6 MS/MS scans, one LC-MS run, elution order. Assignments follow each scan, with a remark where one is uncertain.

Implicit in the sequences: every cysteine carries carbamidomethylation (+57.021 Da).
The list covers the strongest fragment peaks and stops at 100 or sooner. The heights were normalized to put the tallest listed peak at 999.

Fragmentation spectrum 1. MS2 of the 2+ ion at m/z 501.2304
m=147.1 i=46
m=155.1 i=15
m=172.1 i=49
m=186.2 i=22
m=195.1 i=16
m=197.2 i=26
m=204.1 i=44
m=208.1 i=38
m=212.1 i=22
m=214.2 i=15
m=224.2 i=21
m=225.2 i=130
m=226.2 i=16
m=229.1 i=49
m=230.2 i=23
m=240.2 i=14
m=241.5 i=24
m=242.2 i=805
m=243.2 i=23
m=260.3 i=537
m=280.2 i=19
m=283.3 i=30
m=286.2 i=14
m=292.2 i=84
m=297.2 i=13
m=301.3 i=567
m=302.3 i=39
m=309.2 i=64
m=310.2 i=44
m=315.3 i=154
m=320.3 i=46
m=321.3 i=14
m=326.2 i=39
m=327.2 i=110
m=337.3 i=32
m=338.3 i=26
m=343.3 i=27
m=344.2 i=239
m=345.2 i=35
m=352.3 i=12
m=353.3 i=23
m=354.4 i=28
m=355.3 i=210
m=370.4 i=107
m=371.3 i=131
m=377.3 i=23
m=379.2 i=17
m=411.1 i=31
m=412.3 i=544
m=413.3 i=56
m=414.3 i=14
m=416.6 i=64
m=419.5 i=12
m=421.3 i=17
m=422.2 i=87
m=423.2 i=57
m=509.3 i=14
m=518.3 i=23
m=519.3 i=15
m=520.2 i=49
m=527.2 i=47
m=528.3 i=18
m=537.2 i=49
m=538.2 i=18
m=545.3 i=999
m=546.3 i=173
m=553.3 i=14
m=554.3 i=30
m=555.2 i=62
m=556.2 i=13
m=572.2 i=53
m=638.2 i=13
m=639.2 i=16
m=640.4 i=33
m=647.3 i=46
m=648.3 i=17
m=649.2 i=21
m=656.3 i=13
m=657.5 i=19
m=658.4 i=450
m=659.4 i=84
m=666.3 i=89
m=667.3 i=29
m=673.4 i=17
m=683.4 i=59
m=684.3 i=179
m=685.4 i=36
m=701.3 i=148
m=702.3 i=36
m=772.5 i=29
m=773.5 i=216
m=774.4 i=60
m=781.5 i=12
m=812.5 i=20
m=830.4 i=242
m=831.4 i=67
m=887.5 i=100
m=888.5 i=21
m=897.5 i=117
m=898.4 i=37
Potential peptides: {"NGGDIDEPGK": "99%"}
Annotated peaks: 545.3 (y5) | 301.3 (y3) | 412.3 (y4-H2O) | 658.4 (y6) | 830.4 (y8) | 344.2 (b4) | 773.5 (y7) | 684.3 (b7-NH3) | 546.3 (y5 13C) | 701.3 (b7) | 327.2 (b4-NH3) | 887.5 (y9) | 659.4 (y6 13C) | 831.4 (y8 13C) | 555.2 (b6-NH3) | 774.4 (y7 13C) | 683.4 (b7-H2O) | 572.2 (b6) | 172.1 (b2) | 229.1 (b3) | 527.2 (y5-H2O) | 147.1 (y1) | 204.1 (y2) | 326.2 (b4-H2O) | 702.3 (b7 13C) | 685.4 (b7-NH3 13C) | 640.4 (y6-H2O) | 554.3 (b6-H2O) | 283.3 (y3-H2O) | 212.1 (b3-NH3) | 186.2 (y2-H2O) | 888.5 (y9 13C) | 556.2 (b6-NH3 13C)

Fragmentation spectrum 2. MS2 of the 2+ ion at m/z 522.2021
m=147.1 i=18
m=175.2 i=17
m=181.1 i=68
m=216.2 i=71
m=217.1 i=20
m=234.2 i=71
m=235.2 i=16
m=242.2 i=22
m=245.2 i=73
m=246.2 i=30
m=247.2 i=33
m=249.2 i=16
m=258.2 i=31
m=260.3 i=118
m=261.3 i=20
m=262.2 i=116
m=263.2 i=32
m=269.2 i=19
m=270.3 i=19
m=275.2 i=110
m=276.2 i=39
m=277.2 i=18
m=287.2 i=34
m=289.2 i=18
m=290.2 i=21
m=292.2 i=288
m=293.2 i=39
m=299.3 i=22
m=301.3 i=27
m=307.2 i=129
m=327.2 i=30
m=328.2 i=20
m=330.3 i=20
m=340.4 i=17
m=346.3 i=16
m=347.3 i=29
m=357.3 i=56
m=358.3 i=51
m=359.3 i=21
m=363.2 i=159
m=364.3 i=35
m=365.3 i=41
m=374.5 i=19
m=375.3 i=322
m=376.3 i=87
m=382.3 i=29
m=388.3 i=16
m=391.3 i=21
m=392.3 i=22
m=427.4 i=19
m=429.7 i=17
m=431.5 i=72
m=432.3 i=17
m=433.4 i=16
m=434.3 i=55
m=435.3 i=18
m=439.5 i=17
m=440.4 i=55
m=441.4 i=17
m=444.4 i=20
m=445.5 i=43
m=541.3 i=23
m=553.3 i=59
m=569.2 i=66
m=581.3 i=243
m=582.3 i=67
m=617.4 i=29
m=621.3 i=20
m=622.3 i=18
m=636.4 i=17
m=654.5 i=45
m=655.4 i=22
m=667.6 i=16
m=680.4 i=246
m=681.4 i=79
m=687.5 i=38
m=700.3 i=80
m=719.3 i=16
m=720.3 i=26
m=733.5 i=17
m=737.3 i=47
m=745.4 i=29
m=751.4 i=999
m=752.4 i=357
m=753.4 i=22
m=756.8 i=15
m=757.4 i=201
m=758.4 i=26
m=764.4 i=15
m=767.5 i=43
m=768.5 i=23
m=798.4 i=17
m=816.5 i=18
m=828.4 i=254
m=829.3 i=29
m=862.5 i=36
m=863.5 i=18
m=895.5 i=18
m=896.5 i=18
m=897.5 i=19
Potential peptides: {"TNAGM(ox)MDCK": "60%", "TNAGMM(ox)DCK": "30%"}
Annotated peaks (top candidate): 828.4 (y7) | 757.4 (y6) | 307.2 (y2) | 700.3 (y5) | 216.2 (b2) | 553.3 (y4) | 737.3 (b7) | 287.2 (b3) | 327.2 (b4-NH3) | 829.3 (y7 13C) | 758.4 (y6 13C) | 720.3 (b7-NH3) | 290.2 (y2-NH3)

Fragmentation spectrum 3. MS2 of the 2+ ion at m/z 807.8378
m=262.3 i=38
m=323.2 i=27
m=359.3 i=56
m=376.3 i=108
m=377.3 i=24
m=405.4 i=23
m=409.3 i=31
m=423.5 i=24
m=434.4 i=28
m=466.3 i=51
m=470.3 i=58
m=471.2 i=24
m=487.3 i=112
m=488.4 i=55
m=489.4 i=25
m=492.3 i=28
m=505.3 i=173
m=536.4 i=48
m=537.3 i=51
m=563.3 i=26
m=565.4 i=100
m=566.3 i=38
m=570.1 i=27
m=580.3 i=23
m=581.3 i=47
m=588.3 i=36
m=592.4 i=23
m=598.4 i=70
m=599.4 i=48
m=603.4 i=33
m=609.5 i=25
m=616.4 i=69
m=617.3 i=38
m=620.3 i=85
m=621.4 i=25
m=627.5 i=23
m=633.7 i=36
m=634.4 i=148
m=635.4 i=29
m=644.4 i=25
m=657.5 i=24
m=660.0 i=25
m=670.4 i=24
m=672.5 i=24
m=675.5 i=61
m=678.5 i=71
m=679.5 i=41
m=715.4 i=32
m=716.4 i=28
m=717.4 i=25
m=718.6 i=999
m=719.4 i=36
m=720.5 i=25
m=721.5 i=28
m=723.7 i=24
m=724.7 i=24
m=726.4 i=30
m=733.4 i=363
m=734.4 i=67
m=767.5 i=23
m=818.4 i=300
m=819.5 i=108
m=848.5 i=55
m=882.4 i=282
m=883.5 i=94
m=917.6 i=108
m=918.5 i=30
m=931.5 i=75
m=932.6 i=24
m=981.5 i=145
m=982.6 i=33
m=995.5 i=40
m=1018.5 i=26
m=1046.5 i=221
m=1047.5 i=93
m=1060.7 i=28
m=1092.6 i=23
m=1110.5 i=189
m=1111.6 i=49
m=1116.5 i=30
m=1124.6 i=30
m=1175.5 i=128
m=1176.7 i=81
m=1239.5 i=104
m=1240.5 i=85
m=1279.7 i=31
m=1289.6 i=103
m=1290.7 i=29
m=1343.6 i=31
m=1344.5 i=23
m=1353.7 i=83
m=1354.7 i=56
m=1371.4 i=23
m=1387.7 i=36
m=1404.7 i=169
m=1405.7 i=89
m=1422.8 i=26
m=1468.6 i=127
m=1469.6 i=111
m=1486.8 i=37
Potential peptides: {"DRYGQM(ox)DVEENDK": "99%"}
Annotated peaks: 733.4 (y6) | 882.4 (b7) | 1110.5 (b9) | 505.3 (y4) | 634.4 (y5) | 981.5 (b8) | 1468.6 (b12) | 487.3 (y4-H2O) | 1469.6 (b12 13C) | 376.3 (y3) | 1239.5 (b10) | 883.5 (b7 13C) | 620.3 (b5) | 1240.5 (b10 13C) | 1353.7 (b11) | 734.4 (y6 13C) | 1354.7 (b11 13C) | 848.5 (y7) | 1111.6 (b9 13C) | 995.5 (y8) | 262.3 (y2) | 603.4 (b5-NH3) | 982.6 (b8 13C) | 715.4 (y6-H2O) | 1343.6 (y11) | 635.4 (y5 13C) | 492.3 (b4) | 621.4 (b5 13C) | 377.3 (y3 13C) | 767.5 (b6) | 1344.5 (y11 13C) | 1092.6 (b9-H2O) | 592.4 (a5)

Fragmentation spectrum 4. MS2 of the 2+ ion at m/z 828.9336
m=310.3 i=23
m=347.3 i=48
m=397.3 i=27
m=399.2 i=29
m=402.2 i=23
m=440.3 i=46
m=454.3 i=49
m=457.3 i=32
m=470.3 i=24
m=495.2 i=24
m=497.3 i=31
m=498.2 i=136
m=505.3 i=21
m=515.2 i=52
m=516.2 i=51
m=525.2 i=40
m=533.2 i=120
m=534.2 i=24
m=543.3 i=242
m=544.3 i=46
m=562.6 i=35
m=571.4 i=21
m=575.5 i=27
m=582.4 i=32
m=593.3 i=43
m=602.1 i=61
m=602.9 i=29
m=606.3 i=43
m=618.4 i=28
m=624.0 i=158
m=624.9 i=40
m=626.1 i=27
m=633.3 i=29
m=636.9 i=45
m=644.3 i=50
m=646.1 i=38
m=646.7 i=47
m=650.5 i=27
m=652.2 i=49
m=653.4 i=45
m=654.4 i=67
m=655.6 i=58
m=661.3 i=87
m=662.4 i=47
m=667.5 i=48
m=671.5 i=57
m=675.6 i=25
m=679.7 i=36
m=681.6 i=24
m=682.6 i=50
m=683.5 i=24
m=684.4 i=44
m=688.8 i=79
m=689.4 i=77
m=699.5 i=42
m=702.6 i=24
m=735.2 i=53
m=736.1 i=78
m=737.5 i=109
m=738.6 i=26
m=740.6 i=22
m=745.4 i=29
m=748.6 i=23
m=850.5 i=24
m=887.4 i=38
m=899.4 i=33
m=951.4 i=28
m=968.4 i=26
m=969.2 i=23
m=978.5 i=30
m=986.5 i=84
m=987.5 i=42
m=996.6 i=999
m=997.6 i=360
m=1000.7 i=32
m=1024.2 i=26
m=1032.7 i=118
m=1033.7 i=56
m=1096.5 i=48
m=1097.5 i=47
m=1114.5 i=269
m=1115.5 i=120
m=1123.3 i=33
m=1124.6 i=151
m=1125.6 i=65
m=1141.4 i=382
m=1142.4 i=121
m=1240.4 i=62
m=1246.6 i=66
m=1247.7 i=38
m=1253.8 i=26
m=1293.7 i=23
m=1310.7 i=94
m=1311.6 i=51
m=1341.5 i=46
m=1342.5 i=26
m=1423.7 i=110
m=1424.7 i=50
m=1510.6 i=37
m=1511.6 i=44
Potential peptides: {"MGTNEKPEVQPVISK": "99%"}
Annotated peaks: 996.6 (y9) | 997.6 (y9 13C) | 1114.5 (b10) | 543.3 (y5) | 1124.6 (y10) | 533.2 (b5) | 1115.5 (b10 13C) | 1423.7 (b13) | 1310.7 (b12) | 661.3 (b6) | 986.5 (b9) | 654.4 (y6-NH3) | 1125.6 (y10 13C) | 671.5 (y6) | 515.2 (b5-H2O) | 1311.6 (b12 13C) | 1424.7 (b13 13C) | 644.3 (b6-NH3) | 347.3 (y3) | 1096.5 (b10-H2O) | 662.4 (b6 13C) | 544.3 (y5 13C) | 987.5 (b9 13C) | 887.4 (b8) | 899.4 (y8) | 978.5 (y9-H2O) | 633.3 (a6) | 968.4 (b9-H2O) | 1253.8 (y11) | 534.2 (b5 13C) | 505.3 (a5)

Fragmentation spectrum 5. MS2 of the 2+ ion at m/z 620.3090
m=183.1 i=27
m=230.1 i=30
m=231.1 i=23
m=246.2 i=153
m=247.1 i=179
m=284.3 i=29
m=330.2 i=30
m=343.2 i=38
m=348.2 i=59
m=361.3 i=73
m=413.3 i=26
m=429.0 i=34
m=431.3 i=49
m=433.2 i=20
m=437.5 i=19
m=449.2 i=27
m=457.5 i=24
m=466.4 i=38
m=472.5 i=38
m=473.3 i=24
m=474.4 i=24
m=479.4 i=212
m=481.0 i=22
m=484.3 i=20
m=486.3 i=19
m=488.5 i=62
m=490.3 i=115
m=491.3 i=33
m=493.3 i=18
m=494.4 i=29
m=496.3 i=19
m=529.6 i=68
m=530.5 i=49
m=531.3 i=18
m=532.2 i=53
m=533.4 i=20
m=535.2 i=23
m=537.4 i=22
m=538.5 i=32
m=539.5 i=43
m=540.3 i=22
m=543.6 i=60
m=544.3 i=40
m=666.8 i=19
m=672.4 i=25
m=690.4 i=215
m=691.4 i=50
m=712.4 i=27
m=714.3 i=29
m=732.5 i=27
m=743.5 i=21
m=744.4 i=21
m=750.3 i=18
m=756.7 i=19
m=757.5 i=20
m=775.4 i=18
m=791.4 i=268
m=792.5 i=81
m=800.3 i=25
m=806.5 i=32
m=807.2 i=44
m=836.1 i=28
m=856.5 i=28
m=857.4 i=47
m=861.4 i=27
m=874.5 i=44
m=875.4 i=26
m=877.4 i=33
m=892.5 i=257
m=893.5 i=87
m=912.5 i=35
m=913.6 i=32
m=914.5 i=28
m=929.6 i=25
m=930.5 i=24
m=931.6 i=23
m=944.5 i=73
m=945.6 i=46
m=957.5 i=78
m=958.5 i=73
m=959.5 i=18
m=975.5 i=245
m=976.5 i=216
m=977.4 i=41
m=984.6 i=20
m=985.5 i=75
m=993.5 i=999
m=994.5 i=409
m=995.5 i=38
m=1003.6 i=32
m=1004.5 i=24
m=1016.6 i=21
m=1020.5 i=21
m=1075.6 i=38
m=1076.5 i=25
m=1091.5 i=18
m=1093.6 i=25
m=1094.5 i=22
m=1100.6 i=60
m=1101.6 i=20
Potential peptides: {"VM(ox)TTTSIEDVK": "99%"}
Annotated peaks: 993.5 (y9) | 791.4 (y7) | 892.5 (y8) | 975.5 (y9-H2O) | 690.4 (y6) | 247.1 (b2) | 246.2 (y2) | 490.3 (y4) | 893.5 (y8 13C) | 792.5 (y7 13C) | 361.3 (y3) | 348.2 (b3) | 532.2 (b5-H2O) | 691.4 (y6 13C) | 431.3 (b4-H2O) | 874.5 (y8-H2O) | 1075.6 (b10-H2O) | 343.2 (y3-H2O) | 491.3 (y4 13C) | 330.2 (b3-H2O) | 861.4 (b8-H2O) | 449.2 (b4) | 672.4 (y6-H2O) | 1093.6 (b10) | 1076.5 (b10-H2O 13C) | 533.4 (b5-H2O 13C)

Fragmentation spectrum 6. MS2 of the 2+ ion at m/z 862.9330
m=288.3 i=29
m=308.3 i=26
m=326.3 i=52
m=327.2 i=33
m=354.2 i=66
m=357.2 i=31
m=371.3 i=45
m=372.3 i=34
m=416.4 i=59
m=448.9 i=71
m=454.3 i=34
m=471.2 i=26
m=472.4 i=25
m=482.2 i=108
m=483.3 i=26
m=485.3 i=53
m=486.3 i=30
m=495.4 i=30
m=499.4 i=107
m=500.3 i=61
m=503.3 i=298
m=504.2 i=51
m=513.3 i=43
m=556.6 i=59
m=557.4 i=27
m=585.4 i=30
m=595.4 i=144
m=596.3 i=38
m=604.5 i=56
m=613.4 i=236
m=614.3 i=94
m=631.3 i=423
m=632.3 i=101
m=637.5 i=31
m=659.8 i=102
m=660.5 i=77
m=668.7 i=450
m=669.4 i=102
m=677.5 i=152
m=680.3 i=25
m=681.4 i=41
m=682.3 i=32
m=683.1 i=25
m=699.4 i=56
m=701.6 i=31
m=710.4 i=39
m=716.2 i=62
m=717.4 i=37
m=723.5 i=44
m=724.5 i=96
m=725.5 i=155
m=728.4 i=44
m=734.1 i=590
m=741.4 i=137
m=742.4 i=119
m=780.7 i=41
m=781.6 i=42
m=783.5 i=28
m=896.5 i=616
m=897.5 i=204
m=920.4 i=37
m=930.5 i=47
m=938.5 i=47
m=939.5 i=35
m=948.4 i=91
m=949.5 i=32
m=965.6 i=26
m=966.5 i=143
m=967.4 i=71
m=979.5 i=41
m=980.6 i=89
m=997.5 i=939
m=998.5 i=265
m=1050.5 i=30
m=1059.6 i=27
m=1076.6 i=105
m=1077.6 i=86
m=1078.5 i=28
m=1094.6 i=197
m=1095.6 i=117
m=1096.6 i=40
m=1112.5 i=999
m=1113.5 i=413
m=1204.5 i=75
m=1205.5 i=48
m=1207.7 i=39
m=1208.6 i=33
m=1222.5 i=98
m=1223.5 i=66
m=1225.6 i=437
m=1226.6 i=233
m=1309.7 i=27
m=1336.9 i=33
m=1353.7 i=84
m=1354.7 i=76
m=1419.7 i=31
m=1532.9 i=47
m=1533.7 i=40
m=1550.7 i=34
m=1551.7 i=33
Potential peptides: {"EEIQLDTHQQSQLR": "99%"}
Annotated peaks: 1112.5 (y9) | 997.5 (y8) | 896.5 (y7) | 734.1 (y12(2+)) | 1225.6 (y10) | 631.3 (y5) | 1113.5 (y9 13C) | 503.3 (y4) | 998.5 (y8 13C) | 1226.6 (y10 13C) | 897.5 (y7 13C) | 1094.6 (b9 or y9-H2O) | 677.5 (y11(2+)) | 595.4 (b5-H2O) | 966.5 (b8) | 741.4 (y6-H2O) | 482.2 (b4-H2O) | 499.4 (y8(2+)) | 1076.6 (b9-H2O) | 632.3 (y5 13C) | 1222.5 (b10) | 948.4 (b8-H2O) | 980.6 (y8-NH3) | 1077.6 (b9-H2O 13C) | 1353.7 (y11) | 1354.7 (y11 13C) | 1204.5 (b10-H2O) | 967.4 (b8 13C) | 354.2 (b3-H2O) | 1223.5 (b10 13C) | 500.3 (b4) | 416.4 (y3) | 485.3 (y4-H2O) | 504.2 (y4 13C) | 728.4 (b6) | 979.5 (y8-H2O) | 710.4 (b6-H2O) | 1207.7 (y10-H2O) | 1550.7 (b13) | 1551.7 (b13 13C) | 1419.7 (b12-H2O) | 585.4 (a5) | 288.3 (y2) | 1309.7 (b11)

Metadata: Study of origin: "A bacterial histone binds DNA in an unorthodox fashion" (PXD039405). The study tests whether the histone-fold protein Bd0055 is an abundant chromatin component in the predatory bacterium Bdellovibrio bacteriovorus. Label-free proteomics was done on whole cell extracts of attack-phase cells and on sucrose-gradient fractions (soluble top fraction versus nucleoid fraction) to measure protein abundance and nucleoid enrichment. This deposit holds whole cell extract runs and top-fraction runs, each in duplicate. Conditions of this sample: organism: Bdellovibrio bacteriovorus; material: cells; extract: sucrose gradient top fraction (soluble cytosolic proteins); method: LTQ Orbitrap Velos, CID, 120 min stepped gradient. Enzyme: trypsin. The fragments were produced by CID. MS2 resolution: low (0.5 m/z tolerance).